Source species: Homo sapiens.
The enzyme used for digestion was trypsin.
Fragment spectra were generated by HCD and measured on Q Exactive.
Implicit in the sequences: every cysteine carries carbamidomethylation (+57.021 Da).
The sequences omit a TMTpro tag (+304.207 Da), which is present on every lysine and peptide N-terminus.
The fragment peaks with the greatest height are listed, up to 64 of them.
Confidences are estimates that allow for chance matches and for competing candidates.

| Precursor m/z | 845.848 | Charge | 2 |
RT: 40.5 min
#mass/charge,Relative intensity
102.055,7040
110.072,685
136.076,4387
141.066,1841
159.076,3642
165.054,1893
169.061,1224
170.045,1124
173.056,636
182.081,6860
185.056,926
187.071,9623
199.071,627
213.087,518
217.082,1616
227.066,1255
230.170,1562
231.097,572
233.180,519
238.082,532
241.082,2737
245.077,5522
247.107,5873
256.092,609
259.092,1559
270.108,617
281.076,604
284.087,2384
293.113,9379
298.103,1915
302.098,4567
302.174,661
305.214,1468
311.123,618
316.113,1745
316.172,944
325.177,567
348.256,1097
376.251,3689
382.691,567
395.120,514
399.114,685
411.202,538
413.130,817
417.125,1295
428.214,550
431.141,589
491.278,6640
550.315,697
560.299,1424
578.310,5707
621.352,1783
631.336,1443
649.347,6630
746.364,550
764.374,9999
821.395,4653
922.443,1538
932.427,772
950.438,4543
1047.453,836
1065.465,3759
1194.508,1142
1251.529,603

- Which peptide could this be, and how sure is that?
  ADSADGEDEGEEY
Estimated confidence: 0.99
Next best: nothing close

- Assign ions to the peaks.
  102.055 is immonium E | 136.076 is immonium Y | 141.066 is int(SA-H2O) | 159.076 is int(SA) | 173.056 is int(DG) | 182.081 is y1+ | 187.071 is int(AD) | 217.082 is int(ED-CO) | 227.066 is int(ED-H2O) | 231.097 is int(EE-CO) | 241.082 is int(EE-H2O) | 245.077 is int(ED) | 259.092 is int(EE) | 284.087 is int(DGE-H2O) | 293.113 is y2-H2O+ | 298.103 is int(EGE-H2O) | 302.098 is int(DGE) | 305.214 is tag ion | 311.123 is y2+ | 316.113 is int(EGE) | 348.256 is a1+ | 376.251 is b1+ | 417.125 is int(DGED) | 431.141 is int(GEDE) | 491.278 is b2+ | 550.315 is a3+ | 560.299 is b3-H2O+ | 578.310 is b3+ | 621.352 is a4+ | 631.336 is b4-H2O+ | 649.347 is b4+ | 746.364 is b5-H2O+ | 764.374 is b5+ | 821.395 is b6+ | 922.443 is a7+ | 932.427 is b7-H2O+ | 950.438 is b7+ | 1047.453 is b8-H2O+ | 1065.465 is b8+ | 1194.508 is b9+ | 1251.529 is b10+

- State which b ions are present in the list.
  b1, b2, b3, b4, b5, b6, b7, b8, b9 and b10.

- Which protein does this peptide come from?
  Tubulin alpha-1C chain (TUBA1C, Q9BQE3), residues 437 to 449.

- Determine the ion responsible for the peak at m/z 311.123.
  Ion: y2+. m/z: 311.123. Corresponds to the last 2 residues (EY), charge 1+.